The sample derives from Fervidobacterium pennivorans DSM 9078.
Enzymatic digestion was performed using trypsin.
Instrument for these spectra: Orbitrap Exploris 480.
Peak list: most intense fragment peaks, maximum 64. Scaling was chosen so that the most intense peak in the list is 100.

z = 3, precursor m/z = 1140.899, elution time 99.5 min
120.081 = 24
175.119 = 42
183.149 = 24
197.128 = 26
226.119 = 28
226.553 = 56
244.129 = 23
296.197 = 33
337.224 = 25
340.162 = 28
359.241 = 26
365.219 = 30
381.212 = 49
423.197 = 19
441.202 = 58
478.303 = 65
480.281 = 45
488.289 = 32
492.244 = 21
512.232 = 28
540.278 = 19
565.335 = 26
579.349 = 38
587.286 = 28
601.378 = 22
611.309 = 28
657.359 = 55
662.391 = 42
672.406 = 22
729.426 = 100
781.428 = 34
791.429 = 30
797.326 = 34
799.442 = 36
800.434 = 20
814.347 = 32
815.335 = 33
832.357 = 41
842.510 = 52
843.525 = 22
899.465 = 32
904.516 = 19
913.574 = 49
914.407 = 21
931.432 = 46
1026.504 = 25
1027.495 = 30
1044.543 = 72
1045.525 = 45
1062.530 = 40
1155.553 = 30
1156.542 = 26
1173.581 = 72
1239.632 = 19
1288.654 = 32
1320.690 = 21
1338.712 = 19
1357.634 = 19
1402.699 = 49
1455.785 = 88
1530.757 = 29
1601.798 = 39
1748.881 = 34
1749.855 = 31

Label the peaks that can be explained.
175.119 y1 +R, 359.241 y3 +AI, 488.289 y4 +E, 672.406 y6 +AI, 729.426 y7 +G, 365.219 y7^2+, 842.510 y8 +L, 1288.654 y12, 1402.699 y13 +N, 1530.757 y14 +Q, 1601.798 y15 +A, 1748.881 y16 +F, 587.286 b5, 899.465 b8 +LQA, 1062.530 b9 +Y, 441.202 int(PDID), 512.232 int(PDIDA), 120.081 Imm-F

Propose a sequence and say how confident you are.
- VMENILQAYPDIDAVFAQNDEMALGAIEAIR (0.99)

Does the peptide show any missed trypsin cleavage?
Zero missed sites.